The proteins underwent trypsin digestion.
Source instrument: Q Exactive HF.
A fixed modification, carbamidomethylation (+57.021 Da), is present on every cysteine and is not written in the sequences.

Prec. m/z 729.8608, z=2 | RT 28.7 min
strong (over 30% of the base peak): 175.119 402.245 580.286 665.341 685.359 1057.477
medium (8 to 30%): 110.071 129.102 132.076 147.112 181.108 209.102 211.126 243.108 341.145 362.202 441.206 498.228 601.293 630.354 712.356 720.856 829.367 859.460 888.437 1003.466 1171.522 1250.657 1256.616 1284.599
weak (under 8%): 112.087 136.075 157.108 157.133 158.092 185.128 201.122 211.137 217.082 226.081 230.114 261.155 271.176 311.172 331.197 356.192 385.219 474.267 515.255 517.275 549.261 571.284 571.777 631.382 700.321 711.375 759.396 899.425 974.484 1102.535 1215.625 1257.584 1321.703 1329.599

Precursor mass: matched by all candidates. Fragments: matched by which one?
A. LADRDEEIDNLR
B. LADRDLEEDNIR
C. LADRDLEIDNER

Result: A, LADRDEEIDNLR. b and y ions with a match: 15 for A, 11 for B and 7 for C.

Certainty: 0.99
Fragment matches:
175.12 y1
402.25 y3
1057.48 b9
580.29 y9++
720.86 parent-H2O++
829.37 b7
1003.47 y8
1256.62 a11
1171.52 b10
630.35 y5
888.44 y7
1284.60 b11
759.40 y6
571.28 b5
700.32 b6
158.09 y1-NH3
271.18 y2-NH3
112.09 R-NH3 immonium
185.13 b2
157.13 a2
385.22 y3-NH3
517.28 y4
571.78 y9-NH3++
157.11 y1-H2O